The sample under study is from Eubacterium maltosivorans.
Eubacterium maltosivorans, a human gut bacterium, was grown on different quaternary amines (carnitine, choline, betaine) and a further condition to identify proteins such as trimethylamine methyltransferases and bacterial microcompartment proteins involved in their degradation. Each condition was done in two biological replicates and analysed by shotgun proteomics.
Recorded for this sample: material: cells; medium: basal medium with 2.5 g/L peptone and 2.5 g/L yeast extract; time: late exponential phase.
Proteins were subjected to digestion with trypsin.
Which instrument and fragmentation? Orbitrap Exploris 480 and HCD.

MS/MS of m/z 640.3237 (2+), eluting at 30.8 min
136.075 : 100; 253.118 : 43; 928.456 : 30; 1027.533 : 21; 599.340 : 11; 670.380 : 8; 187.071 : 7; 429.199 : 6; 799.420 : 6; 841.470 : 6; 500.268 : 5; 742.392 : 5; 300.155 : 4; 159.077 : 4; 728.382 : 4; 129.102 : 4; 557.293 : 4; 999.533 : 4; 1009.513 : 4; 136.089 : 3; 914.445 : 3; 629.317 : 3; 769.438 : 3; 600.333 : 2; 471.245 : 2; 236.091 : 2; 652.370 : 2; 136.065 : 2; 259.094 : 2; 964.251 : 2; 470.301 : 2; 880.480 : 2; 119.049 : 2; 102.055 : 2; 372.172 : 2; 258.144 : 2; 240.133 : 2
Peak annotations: y2+ (253.12), b2+ (187.07), b3+ (300.16), b4+ (429.20), b5+ (557.29), b6+ (670.38), b7+ (799.42), b8+ (928.46), b9+ (1027.53), b6-H2O+ (652.37), b9-H2O+ (1009.51), a2+ (159.08), a9+ (999.53), int. EK-H2O (240.13), int. EK (258.14), int. EE (259.09), int. IEEV (471.25), int. EKIE (500.27), immonium E (102.06), immonium Y (136.08)
Proposed peptide: DALEKIEEVYA - 0.99
Elemental formula: C57H90N12O21
Mass error: -1.2 ppm
Matched intensity: 82%
Source protein: Large ribosomal subunit protein uL4 (rplD, A0A4P9C855)
Position in protein: 196-206
Residues the ladder does not order: D1-A2, Y10-A11